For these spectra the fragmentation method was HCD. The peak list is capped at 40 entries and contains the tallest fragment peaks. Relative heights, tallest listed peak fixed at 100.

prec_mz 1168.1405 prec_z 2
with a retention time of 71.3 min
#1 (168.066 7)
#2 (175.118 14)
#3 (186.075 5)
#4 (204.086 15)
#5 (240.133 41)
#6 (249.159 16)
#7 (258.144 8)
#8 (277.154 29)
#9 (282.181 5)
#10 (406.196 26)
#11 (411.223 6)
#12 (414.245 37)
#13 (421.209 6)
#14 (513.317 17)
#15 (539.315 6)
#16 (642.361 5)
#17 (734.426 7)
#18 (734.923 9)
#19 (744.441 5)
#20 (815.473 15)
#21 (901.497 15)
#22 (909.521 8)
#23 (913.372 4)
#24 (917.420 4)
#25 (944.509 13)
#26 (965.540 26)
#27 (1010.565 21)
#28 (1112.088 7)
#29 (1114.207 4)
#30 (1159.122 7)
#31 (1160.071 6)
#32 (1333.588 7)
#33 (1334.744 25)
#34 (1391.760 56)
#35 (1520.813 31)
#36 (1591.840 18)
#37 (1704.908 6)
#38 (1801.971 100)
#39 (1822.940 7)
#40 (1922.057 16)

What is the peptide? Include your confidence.
* IYEKPLAEGPQVTGPIEVPAAR [high]

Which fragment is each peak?
y1+ at 175.118 | y4+ at 414.245 | y5+ at 513.317 | y6+ at 642.361 | y9+ at 909.521 | y10+ at 1010.565 | y13+ at 1334.744 | y14+ at 1391.760 | y15+ at 1520.813 | y16+ at 1591.840 | y17+ at 1704.908 | y18+ at 1801.971 | y18++ at 901.497 | y19++ at 965.540 | b2+ at 277.154 | b3+ at 406.196 | b6+ at 744.441 | b7+ at 815.473 | b8+ at 944.509 | b17+ at 1822.940 | b18+ at 1922.057 | a2+ at 249.159 | precursor-H2O++ at 1159.122 | int. PAA at 240.133 | int. EK at 258.144 | int. PLA at 282.181 | int. PLAE at 411.223 | int. YEK at 421.209

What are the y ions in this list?
y1, y4, y5, y6, y9, y10, y13, y14, y15, y16, y17, y18 and y19.

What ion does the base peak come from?
The ion at m/z 1801.971 is y18+, corresponding to the last 18 residues (PLAEGPQVTGPIEVPAAR), charge 1+.

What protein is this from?
Cysteine-rich protein 2 (CRIP2, P52943), residues 76 to 97.